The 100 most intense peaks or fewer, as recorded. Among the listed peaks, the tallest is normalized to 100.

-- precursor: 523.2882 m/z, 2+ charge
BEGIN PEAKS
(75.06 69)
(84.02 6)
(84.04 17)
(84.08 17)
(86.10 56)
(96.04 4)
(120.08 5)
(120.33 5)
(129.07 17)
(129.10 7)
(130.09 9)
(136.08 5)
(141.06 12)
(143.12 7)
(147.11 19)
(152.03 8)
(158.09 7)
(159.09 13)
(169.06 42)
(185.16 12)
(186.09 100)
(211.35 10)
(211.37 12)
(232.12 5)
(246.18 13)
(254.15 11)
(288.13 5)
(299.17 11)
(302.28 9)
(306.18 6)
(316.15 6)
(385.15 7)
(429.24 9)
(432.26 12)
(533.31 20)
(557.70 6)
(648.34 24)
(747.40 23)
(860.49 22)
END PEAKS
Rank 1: GQLVDTWVK (confidence 0.99)
Modifications: none
Elemental formula: C48H76N12O14
Calculated mass: 1044.5604 Da
Precursor mass error: +1.4 ppm
Explained intensity: 67%
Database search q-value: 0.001
Measured neutral mass: 1044.562 Da
Fragment assignments:
147.11: y1
246.18: y2
432.26: y3
533.31: y4
648.34: y5
747.40: y6
860.49: y7
186.09: b2
299.17: b3
129.10: y1-H2O
130.09: y1-NH3
169.06: b2-NH3
158.09: a2
288.13: TW internal
316.15: VDT internal
429.24: LVDT internal
84.04: Q-NH3 immonium
84.08: K-NH3 immonium
86.10: L/I immonium
159.09: W immonium

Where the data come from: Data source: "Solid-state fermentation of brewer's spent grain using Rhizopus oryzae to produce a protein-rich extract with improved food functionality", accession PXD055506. Species in the dataset: Hordeum vulgare and Rhizopus arrhizus. Brewer's spent grain, a brewing side stream, was fermented in solid state with the edible fungus Rhizopus oryzae to make a protein-rich extract for food use. Proteomics characterised the protein composition of raw and fermented spent grain and of protein extracts made from fermented and non-fermented grain, including different fermentation times. Protease used: trypsin. Instrument used: Q Exactive HF. Fragmentation used: HCD.